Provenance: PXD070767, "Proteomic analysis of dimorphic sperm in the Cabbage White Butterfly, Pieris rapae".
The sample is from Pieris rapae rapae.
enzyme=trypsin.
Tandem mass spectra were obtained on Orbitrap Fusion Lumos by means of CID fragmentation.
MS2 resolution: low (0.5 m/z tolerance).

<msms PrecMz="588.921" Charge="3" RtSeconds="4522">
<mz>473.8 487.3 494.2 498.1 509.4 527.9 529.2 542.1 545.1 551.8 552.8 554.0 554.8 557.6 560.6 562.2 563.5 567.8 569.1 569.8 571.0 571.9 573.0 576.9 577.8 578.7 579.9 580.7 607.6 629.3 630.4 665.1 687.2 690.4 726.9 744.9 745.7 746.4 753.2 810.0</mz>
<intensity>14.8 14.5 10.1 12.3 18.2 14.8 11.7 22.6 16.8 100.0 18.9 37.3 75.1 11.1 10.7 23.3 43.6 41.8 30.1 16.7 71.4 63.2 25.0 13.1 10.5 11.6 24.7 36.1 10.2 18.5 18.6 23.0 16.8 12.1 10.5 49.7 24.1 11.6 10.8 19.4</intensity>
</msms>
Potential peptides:
1. FEDNHAC(+57.02)VYMGFFK [99%]
Molecular formula: C81H109N19O22S2
Theoretical neutral mass: 1763.7436 Da
Explained intensity: 14%
Backbone bonds with an ion: 5 of 13
Precursor neutral mass: 1763.741 Da
Residues whose order the peaks leave open: F1-E2, D3-N4, H5-V8, G11-K14
Ions assigned: 498.1 -> y4, 629.3 -> y5, 630.4 -> y10++, 744.9 -> y12++, 487.3 -> b8++, 569.1 -> b9++